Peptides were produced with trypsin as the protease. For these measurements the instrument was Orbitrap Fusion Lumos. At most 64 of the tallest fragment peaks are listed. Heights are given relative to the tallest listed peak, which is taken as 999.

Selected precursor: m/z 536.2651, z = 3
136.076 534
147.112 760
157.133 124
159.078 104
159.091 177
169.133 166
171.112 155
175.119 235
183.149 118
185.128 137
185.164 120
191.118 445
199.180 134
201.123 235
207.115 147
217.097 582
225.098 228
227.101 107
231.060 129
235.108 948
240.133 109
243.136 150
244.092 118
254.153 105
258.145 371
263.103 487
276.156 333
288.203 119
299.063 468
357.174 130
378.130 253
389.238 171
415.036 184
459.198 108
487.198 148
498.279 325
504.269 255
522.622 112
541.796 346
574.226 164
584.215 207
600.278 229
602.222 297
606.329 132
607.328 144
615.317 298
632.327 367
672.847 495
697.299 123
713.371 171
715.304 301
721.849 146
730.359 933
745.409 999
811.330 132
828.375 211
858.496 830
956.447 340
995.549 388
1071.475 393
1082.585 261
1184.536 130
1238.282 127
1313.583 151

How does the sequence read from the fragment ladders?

The precursor's neutral mass is 1605.773 Da, given m/z 536.2651 and charge 3+.

From a start of water plus a proton (19.018), the y ions read from the C-terminal end:
y1 147.112: +128.094 = K
y2 276.156: +129.044 = E
y3 389.238: +113.082 = L/I
y4 504.269: +115.031 = D
y5 632.327: +128.058 = Q
y6 745.409: +113.082 = L/I
y7 858.496: +113.087 = L/I
y8 995.549: +137.053 = H
y9 1082.585: +87.036 = S
From the final y ion to the full peptide (MH+): 524.20 = an unresolved gap

With a proton (1.007) as the starting point, the b ladder from the N-terminus reads:
b2 263.103: +262.096 = a gap (could be D + F, or M + M, in either order)
b3 378.130: +115.027 = D

From b 378.130, y 1082.585 and the neutral mass: 147.07 = F

Putting the steps together: (262.096 Da)DFSHLLQDLEK. This is not a full sequence. Each L may be isoleucine.

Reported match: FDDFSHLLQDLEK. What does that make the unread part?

- FD: calculated 262.095, observed 262.096
Whole peptide: calculated 1605.767 Da, measured 1605.773.

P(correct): 99%
Fragment matches: y(6) = 745.409, a(2) = 235.108, y(12)++ = 730.359, y(7) = 858.496, y(1) = 147.112, y(11)++ = 672.847, b(2) = 263.103, y(8) = 995.549, y(2)-H2O = 258.145, y(5) = 632.327, y(9)++ = 541.796, y(2) = 276.156, y(8)++ = 498.279, y(9) = 1082.585, y(4) = 504.269, b(3) = 378.130, int(SH) = 225.098, y(3) = 389.238, int(LE) = 243.136, int(DFSH) = 487.198, y(12)-NH3++ = 721.849, y(10)-H2O++ = 606.329, int(LQD) = 357.174, int(DD) = 231.060, int(QD) = 244.092